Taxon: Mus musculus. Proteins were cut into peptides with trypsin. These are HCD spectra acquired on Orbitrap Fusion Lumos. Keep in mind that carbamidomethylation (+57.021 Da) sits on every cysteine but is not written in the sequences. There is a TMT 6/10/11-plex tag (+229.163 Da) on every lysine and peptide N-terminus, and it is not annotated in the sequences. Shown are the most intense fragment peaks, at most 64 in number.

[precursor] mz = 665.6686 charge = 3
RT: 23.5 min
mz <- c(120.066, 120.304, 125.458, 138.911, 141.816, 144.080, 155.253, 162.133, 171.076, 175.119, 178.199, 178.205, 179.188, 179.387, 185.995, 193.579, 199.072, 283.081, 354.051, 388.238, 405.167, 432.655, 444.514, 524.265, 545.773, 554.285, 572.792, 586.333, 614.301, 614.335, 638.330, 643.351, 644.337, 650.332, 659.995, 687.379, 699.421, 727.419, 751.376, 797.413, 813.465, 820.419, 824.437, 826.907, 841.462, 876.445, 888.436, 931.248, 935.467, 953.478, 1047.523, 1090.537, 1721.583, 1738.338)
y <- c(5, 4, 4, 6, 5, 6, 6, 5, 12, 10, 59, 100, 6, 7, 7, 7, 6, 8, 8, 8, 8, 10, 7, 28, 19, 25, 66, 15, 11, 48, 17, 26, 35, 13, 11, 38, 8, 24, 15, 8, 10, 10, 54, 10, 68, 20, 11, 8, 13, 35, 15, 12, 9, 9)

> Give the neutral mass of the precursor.
First m/z − 1.00728, then × 3: 1993.984 Da.

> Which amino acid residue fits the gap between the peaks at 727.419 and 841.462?
With a residue mass of 114.043, asparagine (N) matches the gap of 114.043.

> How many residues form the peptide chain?
It contains 15 residues.

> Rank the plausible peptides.
1. ASPELNHEHTQSM[+15.9949]LR: very high, 99%

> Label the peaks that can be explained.
175.119 is y1, 388.238 is b2, 545.773 is b8-NH3²⁺, 554.285 is b8²⁺, 586.333 is y5-CH4SO, 614.301 is b9-NH3²⁺, 614.335 is b4, 644.337 is prec-CH4SO³⁺, 650.332 is y5, 659.995 is prec-NH3³⁺, 687.379 is y6-CH4SO, 699.421 is a5, 727.419 is b5, 751.376 is y6, 813.465 is a6, 824.437 is b6-NH3, 841.462 is b6, 888.436 is y7, 953.478 is y8-CH4SO, 1090.537 is b8-NH3